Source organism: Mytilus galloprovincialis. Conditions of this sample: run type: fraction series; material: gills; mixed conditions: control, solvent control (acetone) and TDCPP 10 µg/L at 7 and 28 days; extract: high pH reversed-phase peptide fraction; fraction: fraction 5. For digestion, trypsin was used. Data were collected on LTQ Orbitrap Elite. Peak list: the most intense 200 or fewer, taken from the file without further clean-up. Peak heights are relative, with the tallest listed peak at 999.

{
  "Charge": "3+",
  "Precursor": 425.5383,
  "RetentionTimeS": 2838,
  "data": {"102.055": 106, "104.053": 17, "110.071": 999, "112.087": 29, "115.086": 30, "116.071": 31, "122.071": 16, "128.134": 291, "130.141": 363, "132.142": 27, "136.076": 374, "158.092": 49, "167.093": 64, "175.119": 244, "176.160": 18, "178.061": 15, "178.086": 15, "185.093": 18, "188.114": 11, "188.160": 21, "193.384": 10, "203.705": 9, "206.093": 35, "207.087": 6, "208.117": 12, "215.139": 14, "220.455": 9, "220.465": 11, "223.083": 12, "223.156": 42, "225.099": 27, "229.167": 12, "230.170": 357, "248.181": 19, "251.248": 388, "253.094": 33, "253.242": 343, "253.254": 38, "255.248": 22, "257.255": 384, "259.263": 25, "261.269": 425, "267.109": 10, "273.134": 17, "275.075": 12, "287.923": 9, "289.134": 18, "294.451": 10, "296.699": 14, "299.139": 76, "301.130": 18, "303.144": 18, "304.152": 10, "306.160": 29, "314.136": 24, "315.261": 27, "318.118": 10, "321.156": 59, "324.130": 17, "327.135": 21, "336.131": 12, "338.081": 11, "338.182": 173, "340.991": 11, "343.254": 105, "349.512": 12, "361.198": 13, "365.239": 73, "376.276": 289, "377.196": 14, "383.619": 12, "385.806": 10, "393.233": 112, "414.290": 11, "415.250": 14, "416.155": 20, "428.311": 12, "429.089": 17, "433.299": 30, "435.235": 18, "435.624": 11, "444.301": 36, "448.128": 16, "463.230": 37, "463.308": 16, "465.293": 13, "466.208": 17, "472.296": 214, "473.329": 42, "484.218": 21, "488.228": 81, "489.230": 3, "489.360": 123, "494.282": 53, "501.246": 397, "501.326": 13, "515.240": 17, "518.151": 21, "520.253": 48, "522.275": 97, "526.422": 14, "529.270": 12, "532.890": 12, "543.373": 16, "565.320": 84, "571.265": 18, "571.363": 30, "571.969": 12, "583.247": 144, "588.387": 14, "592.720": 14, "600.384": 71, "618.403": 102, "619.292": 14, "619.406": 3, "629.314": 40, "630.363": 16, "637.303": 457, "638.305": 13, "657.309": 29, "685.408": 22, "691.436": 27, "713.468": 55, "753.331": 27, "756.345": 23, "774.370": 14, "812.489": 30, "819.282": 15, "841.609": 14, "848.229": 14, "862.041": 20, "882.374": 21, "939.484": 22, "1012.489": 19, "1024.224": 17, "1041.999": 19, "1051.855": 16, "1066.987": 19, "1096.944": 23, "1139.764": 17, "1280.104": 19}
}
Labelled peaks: 175.12 [y1 +R]; 338.18 [y2 +Y]; 501.25 [y3 +Y]; 753.33 [y5 +DH]; 882.37 [y6 +E]; 393.23 [b1 +(tmt)-Y]; 522.28 [b2 +E]; 637.30 [b3 +D]; 158.09 [y1-NH3]; 321.16 [y2-NH3]; 484.22 [y3-NH3]; 619.29 [b3-H2O]; 756.35 [b4-H2O]; 365.24 [a1]; 494.28 [a2]; 416.16 [internal-DHY]; 102.06 [Imm-E]; 110.07 [Imm-H]; 112.09 [Imm-R-NH3]; 136.08 [Imm-Y]; 230.17 [cleaved tag]; 128.13 [reporter ion]; 130.14 [reporter ion]; 638.31 [b3 iso1]
Interpretation: (tmt)-YEDHYYR 0.99
Share of listed intensity explained: 48% | Bonds covered: 6 of 6 | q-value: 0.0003